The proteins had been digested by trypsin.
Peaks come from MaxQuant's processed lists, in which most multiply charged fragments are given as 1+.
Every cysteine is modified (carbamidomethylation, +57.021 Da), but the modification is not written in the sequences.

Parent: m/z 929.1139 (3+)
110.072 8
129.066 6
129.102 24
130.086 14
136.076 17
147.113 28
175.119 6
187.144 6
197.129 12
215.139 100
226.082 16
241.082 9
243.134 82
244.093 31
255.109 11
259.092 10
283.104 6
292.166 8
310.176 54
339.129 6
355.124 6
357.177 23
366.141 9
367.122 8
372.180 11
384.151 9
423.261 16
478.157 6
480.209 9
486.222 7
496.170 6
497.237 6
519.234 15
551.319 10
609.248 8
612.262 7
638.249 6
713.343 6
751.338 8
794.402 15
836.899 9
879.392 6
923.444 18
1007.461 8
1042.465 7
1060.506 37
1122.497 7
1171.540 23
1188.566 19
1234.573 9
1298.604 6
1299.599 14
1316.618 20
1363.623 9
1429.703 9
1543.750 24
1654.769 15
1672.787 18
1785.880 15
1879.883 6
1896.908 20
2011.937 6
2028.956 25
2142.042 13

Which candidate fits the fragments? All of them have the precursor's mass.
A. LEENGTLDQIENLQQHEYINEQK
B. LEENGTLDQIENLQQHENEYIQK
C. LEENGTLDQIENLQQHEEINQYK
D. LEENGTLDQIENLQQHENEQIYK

Select D (LEENGTLDQIENLQQHENEQIYK).

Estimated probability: 99%
Assignments:
* 110.072 = immonium H
* 129.102 = y(1)-H2O
* 130.086 = y(1)-NH3
* 136.076 = immonium Y
* 147.113 = y(1)
* 215.139 = a(2)
* 226.082 = internal EN-H2O
* 241.082 = internal EE-H2O
* 243.134 = b(2)
* 244.093 = internal EN
* 259.092 = internal EE
* 292.166 = y(2)-H2O
* 310.176 = y(2)
* 357.177 = internal LDQ
* 372.180 = b(3)
* 423.261 = y(3)
* 486.222 = b(4)
* 551.319 = y(4)
* 794.402 = y(6)
* 836.899 = y(13)++
* 923.444 = y(7)
* 1060.506 = y(8)
* 1171.540 = y(9)-NH3
* 1188.566 = y(9)
* 1298.604 = y(10)-H2O
* 1299.599 = y(10)-NH3
* 1316.618 = y(10)
* 1429.703 = y(11)
* 1543.750 = y(12)
* 1654.769 = y(13)-H2O
* 1672.787 = y(13)
* 1785.880 = y(14)
* 1896.908 = y(15)-NH3
* 2011.937 = y(16)-NH3
* 2028.956 = y(16)
* 2142.042 = y(17)